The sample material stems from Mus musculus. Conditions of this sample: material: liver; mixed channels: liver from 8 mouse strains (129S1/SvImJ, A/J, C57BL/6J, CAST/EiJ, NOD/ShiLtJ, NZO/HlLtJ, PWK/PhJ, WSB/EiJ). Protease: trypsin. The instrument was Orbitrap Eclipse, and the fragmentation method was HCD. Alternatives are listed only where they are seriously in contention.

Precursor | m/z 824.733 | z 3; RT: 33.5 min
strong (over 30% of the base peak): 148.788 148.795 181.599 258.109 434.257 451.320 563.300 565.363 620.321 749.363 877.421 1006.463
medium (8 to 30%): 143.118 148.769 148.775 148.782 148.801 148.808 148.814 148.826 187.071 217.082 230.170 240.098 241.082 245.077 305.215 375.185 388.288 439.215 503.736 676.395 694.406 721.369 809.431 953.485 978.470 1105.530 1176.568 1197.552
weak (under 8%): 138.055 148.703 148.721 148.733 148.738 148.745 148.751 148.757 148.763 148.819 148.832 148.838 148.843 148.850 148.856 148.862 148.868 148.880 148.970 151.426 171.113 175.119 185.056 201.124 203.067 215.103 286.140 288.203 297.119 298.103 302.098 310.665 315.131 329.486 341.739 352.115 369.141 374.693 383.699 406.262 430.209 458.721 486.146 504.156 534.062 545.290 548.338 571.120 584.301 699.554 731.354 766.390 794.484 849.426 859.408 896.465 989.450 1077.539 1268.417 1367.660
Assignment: (tmtpro)-EEGEQEVAVDEGSDENK(tmtpro) (99%)
Theoretical neutral mass: 2471.1797 Da | Protein: High mobility group nucleosome-binding domain-containing protein 5 (Hmgn5, Q9JL35) | Protein's organism: Mus musculus | Observed mass: 2471.177 Da | Order taken from the database: D10-E11
Ion assignments: 143.118 int VA-CO, 171.113 int VA, 185.056 int SD-H2O, 187.071 int EG, 203.067 int SD, 215.103 int VD, 217.082 int DE-CO, 240.098 int EQ-H2O, 245.077 int DE, 258.109 int EQ, 286.140 int AVD, 297.119 int GEQ-H2O, 302.098 int DEG, 305.215 tag ion, 315.131 int GEQ, 406.262 a1, 434.257 b1, 451.320 y1, 545.290 b2-H2O, 548.338 y2-NH3, 563.300 b2, 565.363 y2, 620.321 b3, 676.395 y3-H2O, 694.406 y3, 721.369 a4, 731.354 b4-H2O, 749.363 b4, 809.431 y4, 849.426 a5, 859.408 b5-H2O, 877.421 b5, 896.465 y5, 953.485 y6, 978.470 a6, 1006.463 b6, 1077.539 a7, 1105.530 b7, 1176.568 b8, 1197.552 y8, 1367.660 y10